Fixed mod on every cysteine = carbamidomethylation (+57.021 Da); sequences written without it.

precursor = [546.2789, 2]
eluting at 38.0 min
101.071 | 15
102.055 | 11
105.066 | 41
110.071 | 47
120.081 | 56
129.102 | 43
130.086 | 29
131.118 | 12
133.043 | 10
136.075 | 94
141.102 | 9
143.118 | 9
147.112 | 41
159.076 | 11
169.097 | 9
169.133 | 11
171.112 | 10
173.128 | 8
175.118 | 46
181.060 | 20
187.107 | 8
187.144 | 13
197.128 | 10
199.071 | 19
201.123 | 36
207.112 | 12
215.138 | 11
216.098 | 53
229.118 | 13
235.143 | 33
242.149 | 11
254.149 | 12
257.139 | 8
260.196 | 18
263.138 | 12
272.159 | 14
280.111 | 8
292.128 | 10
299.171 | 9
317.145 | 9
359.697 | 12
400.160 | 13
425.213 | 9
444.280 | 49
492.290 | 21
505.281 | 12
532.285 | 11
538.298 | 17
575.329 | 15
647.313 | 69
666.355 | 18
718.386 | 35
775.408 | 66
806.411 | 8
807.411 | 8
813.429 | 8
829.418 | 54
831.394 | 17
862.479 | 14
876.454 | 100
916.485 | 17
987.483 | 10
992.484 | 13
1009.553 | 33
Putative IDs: {"VYYQLYSR": 0.99}
PTMs: none | Elemental formula: C52H74N12O14 | Theoretical neutral mass: 1090.5447 Da | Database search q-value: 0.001 | Neutral mass: 1090.543 Da
Matched peaks: immonium Q = 101.071, immonium Y = 136.075, y1 = 175.118, a2 = 235.143, b2 = 263.138, y3 = 425.213, y4 = 538.298, y5 = 666.355, y6 = 829.418, y7 = 992.484

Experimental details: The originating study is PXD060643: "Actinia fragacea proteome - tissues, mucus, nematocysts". The sample was obtained from Actinia fragacea. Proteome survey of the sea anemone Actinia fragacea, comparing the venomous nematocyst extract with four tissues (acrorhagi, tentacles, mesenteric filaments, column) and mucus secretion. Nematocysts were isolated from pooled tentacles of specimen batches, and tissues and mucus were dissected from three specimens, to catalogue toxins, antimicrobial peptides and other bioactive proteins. The sample: material: nematocysts; extract: SDT buffer protein extract, trypsin digest. The enzyme used for digestion was trypsin. MS/MS acquired on Q Exactive HF.